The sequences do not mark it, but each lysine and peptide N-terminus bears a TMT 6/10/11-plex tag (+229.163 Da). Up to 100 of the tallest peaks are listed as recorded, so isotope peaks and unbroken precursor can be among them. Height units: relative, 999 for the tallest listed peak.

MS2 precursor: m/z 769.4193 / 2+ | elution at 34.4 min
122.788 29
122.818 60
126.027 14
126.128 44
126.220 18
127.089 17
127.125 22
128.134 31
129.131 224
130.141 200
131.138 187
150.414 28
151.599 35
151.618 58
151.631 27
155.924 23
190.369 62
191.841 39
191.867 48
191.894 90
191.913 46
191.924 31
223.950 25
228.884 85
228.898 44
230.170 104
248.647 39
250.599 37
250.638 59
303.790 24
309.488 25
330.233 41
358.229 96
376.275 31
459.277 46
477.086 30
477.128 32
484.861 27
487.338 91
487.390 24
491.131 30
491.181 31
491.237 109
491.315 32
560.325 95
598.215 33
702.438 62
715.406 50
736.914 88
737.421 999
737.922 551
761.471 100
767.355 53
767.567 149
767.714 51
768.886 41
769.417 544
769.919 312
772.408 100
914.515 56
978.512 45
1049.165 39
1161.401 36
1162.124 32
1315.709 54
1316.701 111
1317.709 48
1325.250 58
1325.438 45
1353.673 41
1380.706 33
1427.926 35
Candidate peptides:
1) QTTPDAM[Oxidation]ATK | 90%
Modified residues: oxidation on M7
Chemical formula: C59[13C]8H114N14[15N]2O22S
Monoisotopic mass: 1536.8223 Da
Share of listed intensity explained: 61%
Bond coverage: 5 of 9
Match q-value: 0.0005
Order not fixed by the main ion series: P4-D5, A6-T9
Peaks accounted for:
- 737.421: precursor-CH4SO 2+
- 737.922: precursor-CH4SO 2+ isotope
- 769.417: precursor 2+
- 769.919: precursor 2+ isotope
- 129.131: reporter
- 130.141: reporter
- 131.138: reporter
- 230.170: whole tag
- 772.408: b5
- 358.229: b1
- 560.325: b3
- 702.438: y5-CH4SO
- 914.515: y7-CH4SO
- 459.277: b2
- 978.512: y7
- 126.128: reporter
- 330.233: a1
- 376.275: y1
- 128.134: reporter
- 127.125: reporter

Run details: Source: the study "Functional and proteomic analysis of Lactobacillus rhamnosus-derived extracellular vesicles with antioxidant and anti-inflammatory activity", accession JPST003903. The sample material stems from Lacticaseibacillus rhamnosus. Conditions of this sample: strain: BS-Pro-8 (KCTC 15876BP); material: bacterial vesicles (extracellular vesicles and cell-derived vesicles, pooled); method: TMT 6-plex, nano-LC C18, Orbitrap Exploris 480; tmt channels: extracellular vesicles and cell-derived vesicles. Enzyme: trypsin. The spectra were recorded with HCD fragmentation.